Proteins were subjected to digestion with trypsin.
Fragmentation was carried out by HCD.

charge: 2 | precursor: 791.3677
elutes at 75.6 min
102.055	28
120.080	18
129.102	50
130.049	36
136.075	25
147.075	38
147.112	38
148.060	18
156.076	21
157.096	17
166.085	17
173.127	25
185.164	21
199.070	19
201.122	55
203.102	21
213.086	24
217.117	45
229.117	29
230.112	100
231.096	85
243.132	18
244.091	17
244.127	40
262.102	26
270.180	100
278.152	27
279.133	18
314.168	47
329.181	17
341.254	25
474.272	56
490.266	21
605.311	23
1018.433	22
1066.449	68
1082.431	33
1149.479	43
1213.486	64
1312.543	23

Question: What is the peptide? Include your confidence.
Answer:
* VGIVM(ox)GSDSDMPVMK - 0.99

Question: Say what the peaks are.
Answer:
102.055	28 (none)
120.080	18 (none)
129.102	50 (a2)
130.049	36 (none)
136.075	25 (none)
147.075	38 (none)
147.112	38 (y1)
148.060	18 (none)
156.076	21 (none)
157.096	17 (b2)
166.085	17 (none)
173.127	25 (none)
185.164	21 (none)
199.070	19 (none)
201.122	55 (none)
203.102	21 (none)
213.086	24 (none)
217.117	45 (none)
229.117	29 (none)
230.112	100 (none)
231.096	85 (none)
243.132	18 (none)
244.091	17 (none)
244.127	40 (none)
262.102	26 (none)
270.180	100 (b3)
278.152	27 (y2)
279.133	18 (none)
314.168	47 (none)
329.181	17 (none)
341.254	25 (none)
474.272	56 (y4)
490.266	21 (none)
605.311	23 (y5)
1018.433	22 (none)
1066.449	68 (y10)
1082.431	33 (none)
1149.479	43 (y11-CH4SO)
1213.486	64 (y11)
1312.543	23 (y12)